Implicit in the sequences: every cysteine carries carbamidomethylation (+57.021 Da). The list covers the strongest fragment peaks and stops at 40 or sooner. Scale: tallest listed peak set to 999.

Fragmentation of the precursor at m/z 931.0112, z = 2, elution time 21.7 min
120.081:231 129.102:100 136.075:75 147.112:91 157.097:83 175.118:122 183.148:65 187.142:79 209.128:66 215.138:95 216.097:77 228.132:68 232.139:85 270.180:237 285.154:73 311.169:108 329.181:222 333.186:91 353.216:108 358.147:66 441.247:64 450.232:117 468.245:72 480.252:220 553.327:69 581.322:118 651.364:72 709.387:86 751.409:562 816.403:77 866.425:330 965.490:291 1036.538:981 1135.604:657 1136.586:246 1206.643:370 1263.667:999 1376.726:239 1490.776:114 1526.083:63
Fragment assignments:
* 120.081 = imm. F
* 129.102 = a_2+
* 157.097 = b_2+
* 175.118 = y_1+
* 187.142 = int. LT-CO
* 215.138 = int. LT
* 216.097 = int. TN
* 228.132 = int. NL
* 232.139 = y_2+
* 270.180 = b_3+
* 285.154 = int. NLG
* 311.169 = int. LTN-H2O
* 329.181 = int. LTN
* 333.186 = y_3+
* 353.216 = b_4-H2O+
* 468.245 = b_5-NH3+
* 480.252 = y_4+
* 581.322 = b_6-NH3+
* 709.387 = b_8-NH3+
* 751.409 = y_7+
* 866.425 = y_8+
* 965.490 = y_9+
* 1036.538 = y_10+
* 1135.604 = y_11+
* 1206.643 = y_12+
* 1263.667 = y_13+
* 1376.726 = y_14+
* 1490.776 = y_15+
Candidate sequences:
  GVLTNLGAVAVDTGIFTGR (confidence 99%)
Calculated monoisotopic mass: 1860.0105 Da | Precursor mass error: -1.4 ppm | Neutral mass: 1860.008 Da | Stretches of unproven order: G1-V2, T13-I15

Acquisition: The study covers Dictyostelium discoideum and Salmonella enterica subsp. enterica serovar Typhimurium str. 14028S. Sample details: fraction: gel slice 5. The peptides result from digestion with trypsin. MS2 spectra: HCD, acquired on Q Exactive.